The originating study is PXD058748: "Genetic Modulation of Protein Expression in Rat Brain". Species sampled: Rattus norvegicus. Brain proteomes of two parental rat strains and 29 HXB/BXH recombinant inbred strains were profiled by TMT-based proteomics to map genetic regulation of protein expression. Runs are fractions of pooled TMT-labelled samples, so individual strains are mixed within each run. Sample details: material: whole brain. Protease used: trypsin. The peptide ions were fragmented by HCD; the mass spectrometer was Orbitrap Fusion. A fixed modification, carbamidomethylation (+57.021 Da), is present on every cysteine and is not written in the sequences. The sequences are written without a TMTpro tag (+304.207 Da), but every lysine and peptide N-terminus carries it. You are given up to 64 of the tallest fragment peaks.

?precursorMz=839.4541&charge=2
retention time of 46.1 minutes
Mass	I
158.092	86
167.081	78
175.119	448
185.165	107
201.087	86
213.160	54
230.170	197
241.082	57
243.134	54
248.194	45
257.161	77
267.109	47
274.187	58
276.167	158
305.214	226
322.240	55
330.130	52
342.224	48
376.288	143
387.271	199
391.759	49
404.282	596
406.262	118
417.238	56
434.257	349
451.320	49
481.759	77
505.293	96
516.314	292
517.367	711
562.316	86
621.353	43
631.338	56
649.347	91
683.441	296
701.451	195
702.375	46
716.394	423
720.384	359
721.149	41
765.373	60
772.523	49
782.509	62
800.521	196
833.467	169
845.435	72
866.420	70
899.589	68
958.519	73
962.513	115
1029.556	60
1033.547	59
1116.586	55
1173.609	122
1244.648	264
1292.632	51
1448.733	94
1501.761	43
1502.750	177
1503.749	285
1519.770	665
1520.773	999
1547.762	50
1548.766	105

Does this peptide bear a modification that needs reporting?
Modifications to report: none.

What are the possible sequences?
#1 EAGSAIEAEELVR, 0.99

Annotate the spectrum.
158.092 y1-NH3 | 175.119 y1 | 257.161 y2-NH3 | 274.187 y2 | 305.214 intact tag | 330.130 int(EAE) | 387.271 y3 | 406.262 a1 | 434.257 b1 | 505.293 b2 | 516.314 y4 | 562.316 b3 | 621.353 a4 | 631.338 b4-H2O | 649.347 b4 | 702.375 b5-H2O | 716.394 y6 | 720.384 b5 | 833.467 b6 | 845.435 y7 | 958.519 y8 | 962.513 b7 | 1029.556 y9 | 1033.547 b8 | 1116.586 y10 | 1173.609 y11 | 1244.648 y12

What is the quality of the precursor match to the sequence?
Calculated m/z: 839.4526; error: +1.8 ppm.

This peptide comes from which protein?
Chondroitin sulfate proteoglycan 5 (Cspg5, Q9ERQ6), residues 35 to 47.

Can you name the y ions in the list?
y1, y2, y3, y4, y6, y7, y8, y9, y10, y11 and y12.